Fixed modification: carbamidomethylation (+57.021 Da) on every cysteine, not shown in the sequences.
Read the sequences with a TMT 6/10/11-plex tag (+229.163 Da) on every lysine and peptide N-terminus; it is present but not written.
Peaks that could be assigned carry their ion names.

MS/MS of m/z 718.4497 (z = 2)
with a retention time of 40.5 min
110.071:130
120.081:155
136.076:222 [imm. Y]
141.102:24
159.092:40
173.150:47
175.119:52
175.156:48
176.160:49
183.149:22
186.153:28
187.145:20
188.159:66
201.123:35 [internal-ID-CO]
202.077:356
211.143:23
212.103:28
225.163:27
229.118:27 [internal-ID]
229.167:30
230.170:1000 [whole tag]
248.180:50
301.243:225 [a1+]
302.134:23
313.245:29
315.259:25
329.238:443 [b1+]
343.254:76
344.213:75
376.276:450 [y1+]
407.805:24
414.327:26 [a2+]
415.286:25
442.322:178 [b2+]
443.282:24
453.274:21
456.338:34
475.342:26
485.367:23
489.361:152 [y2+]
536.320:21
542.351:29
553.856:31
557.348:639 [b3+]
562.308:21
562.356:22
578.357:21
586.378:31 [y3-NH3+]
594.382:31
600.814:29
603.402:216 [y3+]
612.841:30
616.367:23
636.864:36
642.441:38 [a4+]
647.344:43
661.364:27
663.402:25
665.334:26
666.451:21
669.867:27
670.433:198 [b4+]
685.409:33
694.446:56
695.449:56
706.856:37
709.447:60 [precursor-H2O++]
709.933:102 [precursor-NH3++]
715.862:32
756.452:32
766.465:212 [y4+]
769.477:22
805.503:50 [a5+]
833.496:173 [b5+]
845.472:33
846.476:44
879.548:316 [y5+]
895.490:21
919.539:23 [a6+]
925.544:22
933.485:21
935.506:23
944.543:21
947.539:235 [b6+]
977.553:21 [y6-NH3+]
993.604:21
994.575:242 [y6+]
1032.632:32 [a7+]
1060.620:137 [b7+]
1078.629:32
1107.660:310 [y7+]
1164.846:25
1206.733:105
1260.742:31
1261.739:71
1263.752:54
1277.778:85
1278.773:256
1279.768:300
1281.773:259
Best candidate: VIDLYNLK (almost certain)
PTMs: only the fixed ones | Theoretical neutral mass: 1434.8852 Da | Share of listed intensity explained: 61% | Order not shown by the fragments: none

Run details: Species sampled: Chryseobacterium sp. P567. Enzyme used for proteolysis: trypsin. Spectra were recorded on Orbitrap Exploris 480 using HCD fragmentation.